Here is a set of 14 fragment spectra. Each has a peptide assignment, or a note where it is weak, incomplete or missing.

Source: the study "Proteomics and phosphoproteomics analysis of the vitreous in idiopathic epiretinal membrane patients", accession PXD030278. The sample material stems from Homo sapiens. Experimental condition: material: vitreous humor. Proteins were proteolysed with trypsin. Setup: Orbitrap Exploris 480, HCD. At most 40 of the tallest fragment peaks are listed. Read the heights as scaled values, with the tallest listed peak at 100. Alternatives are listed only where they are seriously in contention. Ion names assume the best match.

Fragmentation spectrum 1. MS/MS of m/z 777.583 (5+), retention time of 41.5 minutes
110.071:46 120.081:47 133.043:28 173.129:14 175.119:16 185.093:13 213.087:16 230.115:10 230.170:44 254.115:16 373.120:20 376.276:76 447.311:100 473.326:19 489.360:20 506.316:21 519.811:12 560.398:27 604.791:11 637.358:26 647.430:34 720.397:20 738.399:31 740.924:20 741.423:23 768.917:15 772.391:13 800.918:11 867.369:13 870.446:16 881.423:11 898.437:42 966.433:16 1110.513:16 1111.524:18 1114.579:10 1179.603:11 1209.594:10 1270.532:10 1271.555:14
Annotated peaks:
110.07,H immonium
133.04,C(cam) immonium
185.09,int(PS)
213.09,int(PD)
230.17,intact tag
373.12,int(C(+57.02)PD)
376.28,y_1
447.31,y_2
506.32,b_2
560.40,y_3
637.36,b_3
647.43,y_4
720.40,b_4-18
738.40,b_4
870.45,a_5
898.44,b_5
1110.51,b_7
1111.52,b_7 M+1
1270.53,b_8
Suggested sequence: (+229.16)-IYMTC(+57.02)PDC(+57.02)PSSIPTDSSNHQVLEAATESLAK(+229.16) with an M+3 precursor (medium, 75%) / (+229.16)-IYMTC(+57.02)PDC(+57.02)PSSIPTDSSN(+0.98)HQVLEAATESLAK(+229.16) with an M+2 precursor (very low, 10%)
The 1 Da shift has two readings: isotope or deamidation.
From protein: Fetuin-B (FETUB, Q9UGM5)

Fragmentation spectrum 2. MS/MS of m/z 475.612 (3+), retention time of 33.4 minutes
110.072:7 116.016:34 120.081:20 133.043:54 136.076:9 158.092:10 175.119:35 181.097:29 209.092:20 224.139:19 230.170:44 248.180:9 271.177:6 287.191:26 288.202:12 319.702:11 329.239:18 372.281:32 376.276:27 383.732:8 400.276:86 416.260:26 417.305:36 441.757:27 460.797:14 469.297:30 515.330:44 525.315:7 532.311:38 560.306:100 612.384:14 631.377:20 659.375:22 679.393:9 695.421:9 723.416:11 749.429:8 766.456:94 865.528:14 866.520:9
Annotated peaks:
133.04,C(cam) immonium
158.09,y_1-17
175.12,y_1
181.10,int(T(-18.01)P)
230.17,intact tag
271.18,y_2-17
287.19,b_1
288.20,y_2
372.28,a_2
383.73,y_7^2
400.28,b_2
416.26,y_3
515.33,y_4
532.31,a_3
560.31,b_3
612.38,y_5
631.38,a_4
659.38,b_4
695.42,y_6
749.43,y_7-17
766.46,y_7
865.53,y_8
Suggested sequence: (+229.16)-GLC(+57.02)VAT(-18.01)PVQLR (fairly high, 90%)
Monoisotopic mass: 1423.8172 Da
Intensity explained: 70%
Bond coverage: 10 of 10

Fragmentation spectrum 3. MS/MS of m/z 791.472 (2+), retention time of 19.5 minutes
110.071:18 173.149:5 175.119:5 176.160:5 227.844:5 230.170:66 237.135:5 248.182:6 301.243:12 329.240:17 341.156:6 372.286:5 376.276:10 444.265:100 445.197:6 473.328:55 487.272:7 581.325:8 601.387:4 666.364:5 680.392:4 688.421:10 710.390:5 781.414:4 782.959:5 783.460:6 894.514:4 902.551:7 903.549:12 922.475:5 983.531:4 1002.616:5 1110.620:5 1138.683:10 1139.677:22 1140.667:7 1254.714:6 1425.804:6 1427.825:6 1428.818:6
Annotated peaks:
110.07,H immonium
230.17,intact tag
237.14,int(HV)
301.24,a_1
329.24,b_1
376.28,y_1
444.27,b_2
473.33,y_2
581.33,b_3
601.39,y_3
680.39,b_4
688.42,y_4
782.96,precursor-17^2
783.46,precursor-17^2 M+1
902.55,y_6
1138.68,y_8
Suggested sequence: (+229.16)-VN(+0.98)HVTLSQPK(+229.16) (high, 99%)
Monoisotopic mass: 1580.9292 Da
Intensity explained: 69%
Bond coverage: 8 of 9
From protein: Beta-2-microglobulin (B2M, P61769)

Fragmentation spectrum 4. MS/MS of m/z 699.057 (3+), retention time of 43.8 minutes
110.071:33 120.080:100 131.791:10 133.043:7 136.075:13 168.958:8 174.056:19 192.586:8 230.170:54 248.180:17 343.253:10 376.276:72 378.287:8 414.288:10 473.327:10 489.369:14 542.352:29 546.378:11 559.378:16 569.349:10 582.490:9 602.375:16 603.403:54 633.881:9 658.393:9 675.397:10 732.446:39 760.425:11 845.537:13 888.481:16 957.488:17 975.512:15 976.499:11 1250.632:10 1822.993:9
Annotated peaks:
120.08,F immonium
230.17,intact tag
343.25,b_1
376.28,y_1
414.29,b_2
489.37,y_2
542.35,b_3
546.38,y_3
603.40,y_4
732.45,y_5
760.43,b_4
845.54,y_6
888.48,b_5
957.49,b_6-18
975.51,b_6
1250.63,b_8
Suggested sequence: (+229.16)-IAQW(+31.99)QSFQLEGGLK(+229.16) (fairly high, 90%)
Monoisotopic mass: 2094.1515 Da
Intensity explained: 67%
Bond coverage: 12 of 13
From protein: Alpha-2-macroglobulin (A2M, P01023)

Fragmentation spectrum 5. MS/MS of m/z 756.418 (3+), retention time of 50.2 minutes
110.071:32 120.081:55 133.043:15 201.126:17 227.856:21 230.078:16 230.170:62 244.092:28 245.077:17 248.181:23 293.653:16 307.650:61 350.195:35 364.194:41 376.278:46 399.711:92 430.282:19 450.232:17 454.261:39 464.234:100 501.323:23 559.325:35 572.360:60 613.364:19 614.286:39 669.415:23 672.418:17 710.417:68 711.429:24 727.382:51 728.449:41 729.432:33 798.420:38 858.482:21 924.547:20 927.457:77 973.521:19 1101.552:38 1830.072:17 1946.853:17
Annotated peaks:
230.17,intact tag
454.26,y_8-17^2
559.33,b_3
613.36,y_5
672.42,b_4
710.42,y_6
711.43,b_5-18
729.43,b_5
798.42,y_14^2
858.48,b_6
924.55,y_8
973.52,b_7
1101.55,b_8
Suggested sequence: (+229.16)-TLDLGEN(+0.98)QLETLPPDLLR (low, 50%) / (+229.16)-TLDLGENQ(+0.98)LETLPPDLLR (low, 45%)
Same sequence; the site is what is uncertain.
From protein: Leucine-rich alpha-2-glycoprotein (LRG1, P02750)

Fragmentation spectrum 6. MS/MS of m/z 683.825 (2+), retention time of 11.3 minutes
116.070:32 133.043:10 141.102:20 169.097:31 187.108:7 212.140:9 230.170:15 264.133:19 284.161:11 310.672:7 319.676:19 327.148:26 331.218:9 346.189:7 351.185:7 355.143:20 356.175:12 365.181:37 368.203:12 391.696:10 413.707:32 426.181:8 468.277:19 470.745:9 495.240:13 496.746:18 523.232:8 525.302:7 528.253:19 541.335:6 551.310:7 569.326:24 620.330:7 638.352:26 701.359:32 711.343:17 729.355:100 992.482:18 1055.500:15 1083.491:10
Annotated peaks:
116.07,y_1
133.04,C(cam) immonium
169.10,y_2-18
187.11,y_2
230.17,intact tag
284.16,y_3
331.22,b_1
355.14,int(C(+57.02)PP)
413.71,b_5^2
426.18,y_4-18
468.28,b_2
523.23,int(PPC(+57.02)PA)
541.34,a_3
551.31,b_3-18
569.33,b_3
701.36,a_4
711.34,b_4-18
729.36,b_4
1055.50,a_7
1083.49,b_7
Suggested sequence: (+229.16)-THTC(+57.02)PPC(+57.02)PAP (high, 99%)
Monoisotopic mass: 1365.6372 Da
Intensity explained: 58%
Bond coverage: 8 of 9

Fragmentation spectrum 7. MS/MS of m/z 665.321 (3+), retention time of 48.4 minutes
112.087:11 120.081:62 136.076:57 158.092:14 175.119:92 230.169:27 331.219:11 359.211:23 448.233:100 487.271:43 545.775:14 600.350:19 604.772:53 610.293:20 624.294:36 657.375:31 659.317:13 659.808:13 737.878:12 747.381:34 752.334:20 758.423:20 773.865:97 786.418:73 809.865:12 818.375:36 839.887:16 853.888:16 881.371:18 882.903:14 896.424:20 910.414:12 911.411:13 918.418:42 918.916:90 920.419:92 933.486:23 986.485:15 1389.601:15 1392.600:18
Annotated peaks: no assignments
Suggested sequence: unassigned

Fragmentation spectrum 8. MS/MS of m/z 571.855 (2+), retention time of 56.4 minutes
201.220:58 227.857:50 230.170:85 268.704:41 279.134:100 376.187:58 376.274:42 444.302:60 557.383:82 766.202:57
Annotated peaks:
230.17,intact tag
279.13,y_2
376.19,y_3
444.30,b_2
557.38,b_3
Suggested sequence: (+229.16)-ITLPLPPY (high, 98%)
Monoisotopic mass: 1141.6950 Da
Intensity explained: 61%
Bond coverage: 4 of 7
From protein: Reelin (RELN, P78509)

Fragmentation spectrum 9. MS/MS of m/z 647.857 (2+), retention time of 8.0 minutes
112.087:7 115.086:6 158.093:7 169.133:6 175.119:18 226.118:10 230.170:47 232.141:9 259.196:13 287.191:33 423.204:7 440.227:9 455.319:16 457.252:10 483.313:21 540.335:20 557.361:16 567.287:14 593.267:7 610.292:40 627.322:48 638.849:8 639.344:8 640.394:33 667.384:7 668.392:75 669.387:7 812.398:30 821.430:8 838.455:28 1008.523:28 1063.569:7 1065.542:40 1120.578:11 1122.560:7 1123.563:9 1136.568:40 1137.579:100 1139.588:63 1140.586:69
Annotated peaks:
112.09,R-17 immonium
158.09,y_1-17
175.12,y_1
226.12,int(PQ)
230.17,intact tag
232.14,y_2
259.20,a_1
287.19,b_1
440.23,y_4-17
455.32,a_3
457.25,y_4
483.31,b_3
540.34,b_4
610.29,y_6-17
627.32,y_6
638.85,precursor-18^2
639.34,precursor-17^2
640.39,a_5
668.39,b_5
812.40,y_8
821.43,b_7-17
838.46,b_7
1008.52,y_10
1063.57,b_9
Suggested sequence: (+229.16)-GPVGQP(+15.99)GPQGR (medium, 75%)

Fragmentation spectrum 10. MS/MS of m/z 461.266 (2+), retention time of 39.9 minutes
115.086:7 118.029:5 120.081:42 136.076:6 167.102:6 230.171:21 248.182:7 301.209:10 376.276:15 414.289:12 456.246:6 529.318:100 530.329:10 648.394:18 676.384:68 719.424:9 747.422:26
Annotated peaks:
120.08,F immonium
230.17,intact tag
301.21,b_1
414.29,b_2
529.32,b_3
648.39,a_4
676.38,b_4
719.42,a_5
747.42,b_5
Suggested sequence: (+229.16)-ALDFAVG (fairly high, 95%)
Monoisotopic mass: 920.5170 Da
Intensity explained: 83%
Bond coverage: 5 of 6
From protein: Cystatin-C (CST3, P01034)

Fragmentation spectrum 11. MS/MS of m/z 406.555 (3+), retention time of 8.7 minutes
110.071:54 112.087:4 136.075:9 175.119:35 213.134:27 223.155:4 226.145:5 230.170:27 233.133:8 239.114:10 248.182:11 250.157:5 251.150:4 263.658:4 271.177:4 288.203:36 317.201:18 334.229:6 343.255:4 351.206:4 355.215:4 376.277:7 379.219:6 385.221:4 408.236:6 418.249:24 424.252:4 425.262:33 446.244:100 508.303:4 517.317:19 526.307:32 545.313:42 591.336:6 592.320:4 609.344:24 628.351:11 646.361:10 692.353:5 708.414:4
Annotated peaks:
110.07,H immonium
112.09,R-17 immonium
175.12,y_1
213.13,y_3^2
223.16,int(HL-28)
230.17,intact tag
239.11,int(TH)
251.15,int(HL)
263.66,y_4^2
271.18,y_2-17
288.20,y_2
317.20,b_1
385.22,precursor-64^3
408.24,y_3-17
418.25,a_2
425.26,y_3
446.24,b_2
508.30,y_4-18
517.32,a_3
526.31,y_4
545.31,b_3
609.34,y_5-64
628.35,b_4-64
692.35,b_4
708.41,y_6-64
Suggested sequence: (+229.16)-SQ(+0.98)VM(+15.99)THLR (high, 99%)
Monoisotopic mass: 1216.6437 Da
Intensity explained: 85%
Bond coverage: 7 of 7
From protein: Amyloid-beta precursor protein (APP, P05067)

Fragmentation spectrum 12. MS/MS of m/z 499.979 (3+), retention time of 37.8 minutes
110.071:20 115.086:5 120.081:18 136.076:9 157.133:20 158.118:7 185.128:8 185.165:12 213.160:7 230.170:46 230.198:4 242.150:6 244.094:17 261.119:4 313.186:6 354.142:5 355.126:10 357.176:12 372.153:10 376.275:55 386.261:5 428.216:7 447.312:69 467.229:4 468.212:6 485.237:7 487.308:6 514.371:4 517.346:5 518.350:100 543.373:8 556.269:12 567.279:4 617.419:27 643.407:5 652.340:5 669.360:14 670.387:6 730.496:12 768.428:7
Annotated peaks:
157.13,a_2
185.13,b_2
185.17,int(LV-28)
213.16,int(LV)
230.17,intact tag
242.15,int(LQ)
244.09,int(QD)
313.19,b_3
357.18,int(LQD)
372.15,int(QDQ)
376.28,y_1
428.22,b_4
447.31,y_2
485.24,int(LQDQ)
518.35,y_3
556.27,b_5
617.42,y_4
652.34,b_6-17
669.36,b_6
730.50,y_5
768.43,b_7
Suggested sequence: ALQDQLVLVAAK(+229.16) (high, 99%)
Monoisotopic mass: 1496.9129 Da
Intensity explained: 78%
Bond coverage: 10 of 11
From protein: Angiotensinogen (AGT, P01019)

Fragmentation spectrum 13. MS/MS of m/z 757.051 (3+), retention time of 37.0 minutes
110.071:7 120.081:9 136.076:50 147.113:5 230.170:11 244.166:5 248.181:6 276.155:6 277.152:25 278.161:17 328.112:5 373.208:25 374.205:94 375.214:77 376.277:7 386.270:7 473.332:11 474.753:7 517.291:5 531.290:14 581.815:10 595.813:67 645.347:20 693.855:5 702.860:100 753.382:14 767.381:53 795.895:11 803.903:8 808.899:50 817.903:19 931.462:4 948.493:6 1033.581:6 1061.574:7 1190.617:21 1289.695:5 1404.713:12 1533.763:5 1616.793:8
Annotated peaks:
136.08,Y immonium
230.17,intact tag
376.28,y_1
1404.71,b_14
1533.76,b_15
Suggested sequence: YSIPQLSAAAVTDSEGESSK(+229.16) (low, 55%)

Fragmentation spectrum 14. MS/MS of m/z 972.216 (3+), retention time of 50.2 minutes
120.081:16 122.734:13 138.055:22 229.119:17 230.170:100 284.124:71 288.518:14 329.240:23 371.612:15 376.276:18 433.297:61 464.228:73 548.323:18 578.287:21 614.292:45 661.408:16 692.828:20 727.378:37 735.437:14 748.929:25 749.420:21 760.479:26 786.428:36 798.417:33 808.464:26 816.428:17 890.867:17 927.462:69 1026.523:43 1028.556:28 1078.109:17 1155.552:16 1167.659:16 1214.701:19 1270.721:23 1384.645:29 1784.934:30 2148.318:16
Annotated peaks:
120.08,F immonium
230.17,intact tag
284.12,int(PGQ(+0.98))
329.24,b_1
376.28,y_1
433.30,y_2
548.32,y_3
661.41,y_4
749.42,b_11^2
760.48,y_5
786.43,b_6
1028.56,b_15^2
1214.70,b_8
1270.72,y_9
Suggested sequence: (+229.16)-VVGGEDAK(+229.16)PGQ(+0.98)FPWQVVLN(+0.98)GK(+229.16) (medium, 75%) / (+229.16)-VVGGEDAK(+229.16)PGQFPWQVVLN(+0.98)GK(+229.16) with an M+1 precursor (very low, 10%) / (+229.16)-VVGGEDAK(+229.16)PGQFPWQ(+0.98)VVLN(+0.98)GK(+229.16) (very low, 5%)
From protein: Coagulation factor IX (F9, P00740)